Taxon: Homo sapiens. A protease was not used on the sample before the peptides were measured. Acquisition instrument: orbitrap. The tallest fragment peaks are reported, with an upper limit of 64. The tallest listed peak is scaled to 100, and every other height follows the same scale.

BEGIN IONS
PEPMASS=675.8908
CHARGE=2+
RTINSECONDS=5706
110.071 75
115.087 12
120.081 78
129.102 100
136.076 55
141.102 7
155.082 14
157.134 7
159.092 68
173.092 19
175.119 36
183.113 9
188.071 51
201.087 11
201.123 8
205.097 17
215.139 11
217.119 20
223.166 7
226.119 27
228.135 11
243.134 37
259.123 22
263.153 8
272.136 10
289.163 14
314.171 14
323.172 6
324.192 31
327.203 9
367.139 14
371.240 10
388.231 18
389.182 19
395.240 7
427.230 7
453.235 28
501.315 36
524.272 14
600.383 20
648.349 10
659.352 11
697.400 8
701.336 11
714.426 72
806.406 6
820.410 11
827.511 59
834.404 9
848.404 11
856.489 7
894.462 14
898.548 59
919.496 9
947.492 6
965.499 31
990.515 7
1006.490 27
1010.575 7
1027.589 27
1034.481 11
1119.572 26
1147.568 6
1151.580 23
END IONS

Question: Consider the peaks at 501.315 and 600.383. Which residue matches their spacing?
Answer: The residue matching the gap of 99.068 is valine (V), residue mass 99.068.

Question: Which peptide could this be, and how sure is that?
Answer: (-17.03)-QVLEALNVLVNR (secure, 99%)

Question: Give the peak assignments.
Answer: y1 = 175.119 | a2 = 183.113 | y2-17 = 272.136 | y2 = 289.163 | int(LEA) = 314.171 | b3 = 324.192 | int(LNV) = 327.203 | y3 = 388.231 | b4 = 453.235 | y4 = 501.315 | b5 = 524.272 | y5 = 600.383 | y6-17 = 697.400 | y6 = 714.426 | y7 = 827.511 | y8 = 898.548 | y9 = 1027.589
Another precursor seems to contribute: AEWASRFWLW (2+), giving b2 = 201.087 | y1 = 205.097 | b6 = 701.336 | b7 = 848.404 | y6 = 894.462 | y7 = 965.499 | b8 = 1034.481 | b9 = 1147.568 | y8 = 1151.580